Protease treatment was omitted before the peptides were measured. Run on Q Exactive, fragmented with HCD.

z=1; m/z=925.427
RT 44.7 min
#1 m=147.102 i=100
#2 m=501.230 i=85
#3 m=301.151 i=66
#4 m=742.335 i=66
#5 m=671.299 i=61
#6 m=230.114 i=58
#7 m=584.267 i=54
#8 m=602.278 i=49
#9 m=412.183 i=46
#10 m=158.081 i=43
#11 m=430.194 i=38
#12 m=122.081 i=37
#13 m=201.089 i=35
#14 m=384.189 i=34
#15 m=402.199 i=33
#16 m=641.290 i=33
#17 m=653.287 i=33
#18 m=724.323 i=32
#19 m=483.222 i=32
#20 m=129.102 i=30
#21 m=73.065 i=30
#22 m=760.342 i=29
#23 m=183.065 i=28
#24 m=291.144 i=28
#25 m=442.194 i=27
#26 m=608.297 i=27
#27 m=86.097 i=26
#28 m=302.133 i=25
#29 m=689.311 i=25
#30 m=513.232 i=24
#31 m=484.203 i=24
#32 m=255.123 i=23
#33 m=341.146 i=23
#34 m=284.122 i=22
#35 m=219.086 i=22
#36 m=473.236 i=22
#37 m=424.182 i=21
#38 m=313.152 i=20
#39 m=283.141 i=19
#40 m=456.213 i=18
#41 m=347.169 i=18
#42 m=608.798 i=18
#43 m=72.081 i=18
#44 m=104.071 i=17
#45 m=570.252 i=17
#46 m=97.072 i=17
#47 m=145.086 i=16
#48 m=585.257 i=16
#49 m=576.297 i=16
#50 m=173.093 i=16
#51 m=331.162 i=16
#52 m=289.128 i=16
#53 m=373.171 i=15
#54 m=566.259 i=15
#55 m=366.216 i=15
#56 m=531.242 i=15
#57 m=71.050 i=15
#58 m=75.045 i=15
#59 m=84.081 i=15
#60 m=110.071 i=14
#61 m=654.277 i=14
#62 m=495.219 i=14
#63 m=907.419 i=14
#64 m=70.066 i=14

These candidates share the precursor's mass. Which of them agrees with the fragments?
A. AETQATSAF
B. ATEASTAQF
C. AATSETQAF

AETQATSAF (A). How many b and y ions match? 7 for A, 4 for B and 3 for C.

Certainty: 99%
Assignments:
501.230: b5
301.151: TQA internal
742.335: b8-H2O
671.299: b7-H2O
584.267: b6-H2O
602.278: b6
412.183: b4-H2O
430.194: b4
201.089: b2
402.199: a4
483.222: b5-H2O
760.342: b8
302.133: b3
689.311: b7
484.203: b5-NH3
473.236: a5
283.141: TQA-H2O internal
585.257: b6-NH3
173.093: a2
331.162: ATSA internal
907.419: precursor-H2O